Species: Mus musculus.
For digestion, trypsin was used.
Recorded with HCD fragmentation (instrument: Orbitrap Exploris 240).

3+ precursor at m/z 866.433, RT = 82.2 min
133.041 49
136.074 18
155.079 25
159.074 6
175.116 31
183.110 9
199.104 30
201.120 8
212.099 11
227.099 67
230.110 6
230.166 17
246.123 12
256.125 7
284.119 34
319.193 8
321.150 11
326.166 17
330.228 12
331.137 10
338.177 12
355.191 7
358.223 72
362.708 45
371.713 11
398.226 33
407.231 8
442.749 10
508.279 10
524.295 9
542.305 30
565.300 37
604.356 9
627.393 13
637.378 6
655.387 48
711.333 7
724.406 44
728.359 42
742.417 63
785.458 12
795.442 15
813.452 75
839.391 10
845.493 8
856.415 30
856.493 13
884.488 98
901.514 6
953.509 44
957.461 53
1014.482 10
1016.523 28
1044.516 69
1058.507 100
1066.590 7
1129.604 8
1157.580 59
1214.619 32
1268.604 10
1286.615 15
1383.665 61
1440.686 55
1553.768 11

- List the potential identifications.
  1. (tmt)-QPSLSAAC(cam)LGPEVTTQYGGLYR - almost certain, 99%

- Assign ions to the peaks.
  {"imm C(cam)": 133.041, "imm Y": 136.074, "int(GP)": 155.079, "int(SA)": 159.074, "y1": 175.116, "int(SL-18)": 183.110, "int(PE-28)": 199.104, "int(SL)": 201.120, "int(TQ-18)": 212.099, "int(PE)": 227.099, "int(TQ)": 230.110, "cleaved tag": 230.166, "int(GPE)": 284.119, "y2-17": 321.150, "int(PEV)": 326.166, "a1": 330.228, "int(C(cam)LG)": 331.137, "y2": 338.177, "b1": 358.223, "y4": 508.279, "b3-18": 524.295, "b3": 542.305, "y5": 565.300, "a4": 627.393, "b4-18": 637.378, "b4": 655.387, "y6-17": 711.333, "b5-18": 724.406, "y6": 728.359, "b5": 742.417, "a6": 785.458, "b6-18": 795.442, "b6": 813.452, "y7-17": 839.391, "y7": 856.415, "a7": 856.493, "b7": 884.488, "y8": 957.461, "a8": 1016.523, "b8": 1044.516, "y9": 1058.507, "y10": 1157.580, "b10": 1214.619, "y11-18": 1268.604, "y11": 1286.615, "y12": 1383.665, "y13": 1440.686, "y14": 1553.768}

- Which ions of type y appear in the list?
  y1, y2, y4, y5, y6, y7, y8, y9, y10, y11, y12, y13 and y14.

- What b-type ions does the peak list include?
  b1, b3, b4, b5, b6, b7, b8 and b10.

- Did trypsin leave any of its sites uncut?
  No, none.